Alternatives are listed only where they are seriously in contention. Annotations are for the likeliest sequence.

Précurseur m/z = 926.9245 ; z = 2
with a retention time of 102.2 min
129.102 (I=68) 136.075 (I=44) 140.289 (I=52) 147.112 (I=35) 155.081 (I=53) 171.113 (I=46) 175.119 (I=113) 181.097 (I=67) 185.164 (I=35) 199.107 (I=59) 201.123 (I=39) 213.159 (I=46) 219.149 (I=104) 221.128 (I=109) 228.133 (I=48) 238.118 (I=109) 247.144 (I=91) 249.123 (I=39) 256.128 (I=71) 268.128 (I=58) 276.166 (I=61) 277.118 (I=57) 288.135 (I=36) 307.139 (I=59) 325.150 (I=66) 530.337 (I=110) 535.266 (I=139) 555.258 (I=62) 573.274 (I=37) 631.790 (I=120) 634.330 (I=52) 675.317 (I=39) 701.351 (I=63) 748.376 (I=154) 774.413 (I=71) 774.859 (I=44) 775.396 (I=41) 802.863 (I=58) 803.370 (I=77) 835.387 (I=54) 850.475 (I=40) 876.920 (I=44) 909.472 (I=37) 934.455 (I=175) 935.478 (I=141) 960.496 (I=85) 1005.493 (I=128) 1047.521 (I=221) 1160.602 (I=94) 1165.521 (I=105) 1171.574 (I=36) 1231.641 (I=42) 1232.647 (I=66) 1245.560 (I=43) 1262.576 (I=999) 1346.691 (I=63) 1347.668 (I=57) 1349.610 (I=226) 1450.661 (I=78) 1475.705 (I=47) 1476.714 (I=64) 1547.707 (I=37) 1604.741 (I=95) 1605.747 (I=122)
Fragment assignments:
- y1 +R, 175.12
- y2 +T, 276.17
- y4 +C(+57.02)V, 535.27
- y5 +V, 634.33
- y6 +N, 748.38
- y7 +W, 934.46
- y8 +A, 1005.49
- y9 +C(+57.02), 1165.52
- y10 +P, 1262.58
- y10²⁺, 631.79
- y11 +S, 1349.61
- y12 +T, 1450.66
- y13 +P, 1547.71
- y14 +G, 1604.74
- y14²⁺, 802.86
- b2 +TF, 249.12
- y10-NH3, 1245.56
- b3-H2O, 288.14
- b6-H2O, 573.27
- a2, 221.13
- internal-GP, 155.08
- internal-PT-CO, 171.11
- internal-PT-H2O, 181.10
- internal-PT, 199.11
- internal-VT, 201.12
- internal-GPT-H2O, 238.12
- internal-GPT, 256.13
- y14²⁺ iso1, 803.37
- y14 iso1, 1605.75
ID: TFGPTSPC(+57.02)AWNVC(+57.02)VTR (very high)
Chemical formula: C80H121N23O24S2 | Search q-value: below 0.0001 | Protein: Serine/threonine-protein phosphatase 6 regulatory subunit 2 (Ppp6r2, Q8R3Q2)

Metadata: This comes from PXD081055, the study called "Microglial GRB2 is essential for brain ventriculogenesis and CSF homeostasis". Sample: Mus musculus. Recorded for this sample: material: whole brain; genotype: wild type (Grb2 fl/fl control). Enzyme used for proteolysis: trypsin. Fragment spectra were generated by HCD and measured on Q Exactive Plus.